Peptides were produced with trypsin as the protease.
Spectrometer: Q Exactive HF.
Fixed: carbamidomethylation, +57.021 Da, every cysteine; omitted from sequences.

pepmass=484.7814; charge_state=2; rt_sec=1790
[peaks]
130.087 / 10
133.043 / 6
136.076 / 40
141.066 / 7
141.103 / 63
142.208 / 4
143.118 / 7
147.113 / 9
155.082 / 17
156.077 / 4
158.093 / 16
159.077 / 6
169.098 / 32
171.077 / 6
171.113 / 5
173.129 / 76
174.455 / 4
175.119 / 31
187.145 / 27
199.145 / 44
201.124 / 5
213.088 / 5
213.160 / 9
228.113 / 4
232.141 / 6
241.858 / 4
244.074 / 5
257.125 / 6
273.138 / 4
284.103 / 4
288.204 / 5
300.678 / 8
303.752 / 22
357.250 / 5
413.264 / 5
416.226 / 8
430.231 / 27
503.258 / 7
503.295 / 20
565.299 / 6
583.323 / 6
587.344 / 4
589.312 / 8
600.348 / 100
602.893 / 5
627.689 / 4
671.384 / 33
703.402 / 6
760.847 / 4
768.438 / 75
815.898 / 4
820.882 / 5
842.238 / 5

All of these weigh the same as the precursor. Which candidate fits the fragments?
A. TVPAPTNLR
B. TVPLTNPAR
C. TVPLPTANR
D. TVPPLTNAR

The answer is TVPAPTNLR, option A. The number of matched b and y ions is 8 for A, 4 for B, 4 for C and 4 for D.

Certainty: confident, 99%
Ion assignments:
* 141.10 = internal-PA-CO
* 158.09 = y_1-NH3
* 169.10 = internal-PA
* 173.13 = a_2
* 175.12 = y_1
* 201.12 = b_2
* 288.20 = y_2
* 300.68 = y_5²⁺
* 503.30 = y_4
* 583.32 = y_5-NH3
* 600.35 = y_5
* 671.38 = y_6
* 768.44 = y_7